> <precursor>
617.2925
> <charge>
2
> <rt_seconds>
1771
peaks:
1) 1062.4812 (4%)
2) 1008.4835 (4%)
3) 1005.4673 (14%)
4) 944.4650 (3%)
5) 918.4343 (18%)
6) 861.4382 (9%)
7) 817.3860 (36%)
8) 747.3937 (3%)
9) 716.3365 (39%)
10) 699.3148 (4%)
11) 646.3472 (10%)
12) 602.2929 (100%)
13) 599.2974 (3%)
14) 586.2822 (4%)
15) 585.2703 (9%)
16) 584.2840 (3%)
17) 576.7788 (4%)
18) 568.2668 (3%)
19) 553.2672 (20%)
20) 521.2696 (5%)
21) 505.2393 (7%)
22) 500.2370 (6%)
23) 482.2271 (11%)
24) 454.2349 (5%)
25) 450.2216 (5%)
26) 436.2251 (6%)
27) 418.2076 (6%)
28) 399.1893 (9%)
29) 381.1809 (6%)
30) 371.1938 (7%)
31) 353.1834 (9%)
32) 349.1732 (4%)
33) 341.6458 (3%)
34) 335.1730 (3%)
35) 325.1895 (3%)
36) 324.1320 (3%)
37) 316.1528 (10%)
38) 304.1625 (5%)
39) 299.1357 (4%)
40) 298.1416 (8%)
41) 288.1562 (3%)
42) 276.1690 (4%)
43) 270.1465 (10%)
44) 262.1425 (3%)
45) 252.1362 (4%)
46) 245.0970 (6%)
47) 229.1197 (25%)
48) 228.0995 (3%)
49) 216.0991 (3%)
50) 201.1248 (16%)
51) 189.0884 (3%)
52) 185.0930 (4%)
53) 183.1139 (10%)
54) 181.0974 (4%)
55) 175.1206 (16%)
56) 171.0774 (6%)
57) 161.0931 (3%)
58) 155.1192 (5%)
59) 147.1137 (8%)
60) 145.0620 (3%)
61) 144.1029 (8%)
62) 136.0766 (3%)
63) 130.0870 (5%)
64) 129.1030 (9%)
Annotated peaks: y1 at 147.1137, y2 at 262.1425, y3 at 349.1732, y4 at 450.2216, y6 at 646.3472, y7 at 747.3937, y8 at 861.4382, y9 at 1008.4835, y10++ at 553.2672, y1-H2O at 129.1030, y1-NH3 at 130.0870, y10-CH4SO++ at 521.2696
Suggested sequence: GAPM(ox)NTPVTSDK
Chance of being right: 90%
PTMs: oxidation on M4 | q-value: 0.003 | Source protein: Electron transfer flavoprotein-ubiquinone oxidoreductase (101743256, A0A8R1WJ30) | Residues: 123-134 | Precursor neutral mass: 1232.570 Da

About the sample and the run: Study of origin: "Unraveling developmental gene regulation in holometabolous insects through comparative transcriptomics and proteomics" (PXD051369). The sample derives from Bombyx mori. The sample: material: whole animal; time: egg, freshly laid (white); stage: egg. Cleaved with trypsin. The mass spectrometer used was Orbitrap Exploris 480, with HCD as the fragmentation method.